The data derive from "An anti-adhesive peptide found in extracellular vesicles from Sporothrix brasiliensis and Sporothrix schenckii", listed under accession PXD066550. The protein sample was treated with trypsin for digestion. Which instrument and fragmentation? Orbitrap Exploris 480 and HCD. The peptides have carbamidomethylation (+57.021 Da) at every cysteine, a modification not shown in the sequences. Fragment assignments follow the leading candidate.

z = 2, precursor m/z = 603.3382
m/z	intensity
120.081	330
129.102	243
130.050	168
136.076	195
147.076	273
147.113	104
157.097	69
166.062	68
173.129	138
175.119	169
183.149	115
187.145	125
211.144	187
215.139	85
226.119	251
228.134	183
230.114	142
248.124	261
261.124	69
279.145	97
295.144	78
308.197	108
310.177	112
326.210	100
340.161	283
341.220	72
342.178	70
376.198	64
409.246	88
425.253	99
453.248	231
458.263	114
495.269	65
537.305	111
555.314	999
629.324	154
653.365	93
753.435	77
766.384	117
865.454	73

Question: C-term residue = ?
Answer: R = arginine.

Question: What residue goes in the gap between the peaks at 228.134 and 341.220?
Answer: Between the peaks lies a gap of 113.086, matching leucine or isoleucine (L/I), for which the residue mass is 113.084.

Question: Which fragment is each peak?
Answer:
175.119: y1 +R
629.324: y5
766.384: y6 +H
865.454: y7 +V
157.097: b1 +(+43.01)-I
228.134: b2 +A
341.220: b3 +L
129.102: a1

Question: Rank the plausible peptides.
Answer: (+43.01)-IALVHPDLER, very likely, 85% or another sequence or form, long shot, 15%